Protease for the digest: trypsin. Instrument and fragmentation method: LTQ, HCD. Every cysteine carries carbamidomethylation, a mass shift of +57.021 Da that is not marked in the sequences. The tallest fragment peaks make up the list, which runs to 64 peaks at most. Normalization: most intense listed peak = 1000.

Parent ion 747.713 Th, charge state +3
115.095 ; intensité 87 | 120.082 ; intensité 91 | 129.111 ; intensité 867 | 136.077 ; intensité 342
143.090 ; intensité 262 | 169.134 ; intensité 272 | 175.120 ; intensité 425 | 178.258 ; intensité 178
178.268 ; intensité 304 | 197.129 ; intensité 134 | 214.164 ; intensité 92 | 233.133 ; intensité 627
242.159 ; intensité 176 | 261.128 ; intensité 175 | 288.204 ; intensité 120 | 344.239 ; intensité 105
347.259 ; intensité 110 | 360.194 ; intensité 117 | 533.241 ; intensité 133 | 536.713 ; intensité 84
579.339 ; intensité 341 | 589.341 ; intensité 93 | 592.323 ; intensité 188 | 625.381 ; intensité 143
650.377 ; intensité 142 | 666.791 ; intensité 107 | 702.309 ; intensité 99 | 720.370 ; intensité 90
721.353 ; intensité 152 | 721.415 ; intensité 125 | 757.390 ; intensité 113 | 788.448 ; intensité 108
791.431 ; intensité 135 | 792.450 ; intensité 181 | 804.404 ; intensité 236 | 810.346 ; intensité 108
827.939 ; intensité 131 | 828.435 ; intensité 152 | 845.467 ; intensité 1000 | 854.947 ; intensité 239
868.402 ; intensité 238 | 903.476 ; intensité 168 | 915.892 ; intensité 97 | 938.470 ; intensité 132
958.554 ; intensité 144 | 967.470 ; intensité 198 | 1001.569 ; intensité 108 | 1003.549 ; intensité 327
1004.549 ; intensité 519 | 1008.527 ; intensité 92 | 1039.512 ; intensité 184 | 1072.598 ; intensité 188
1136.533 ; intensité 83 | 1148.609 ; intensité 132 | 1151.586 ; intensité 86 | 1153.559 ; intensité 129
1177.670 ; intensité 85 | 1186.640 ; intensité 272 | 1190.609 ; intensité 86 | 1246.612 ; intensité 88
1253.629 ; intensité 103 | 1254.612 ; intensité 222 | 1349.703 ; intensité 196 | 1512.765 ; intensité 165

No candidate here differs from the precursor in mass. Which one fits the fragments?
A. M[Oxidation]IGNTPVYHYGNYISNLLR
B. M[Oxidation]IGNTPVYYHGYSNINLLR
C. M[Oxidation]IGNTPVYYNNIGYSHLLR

(C)

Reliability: 99%
Ions assigned:
immonium Y 136.077
y1 175.120
b2-CH4SO 197.129
a2 233.133
b2 261.128
y2 288.204
int. PVY 360.194
b5 533.241
y5 625.381
y6 788.448
y7-NH3 828.435
y7 845.467
y14^2 854.947
y8 958.554
y9 1072.598
y10 1186.640
y11 1349.703
y12 1512.765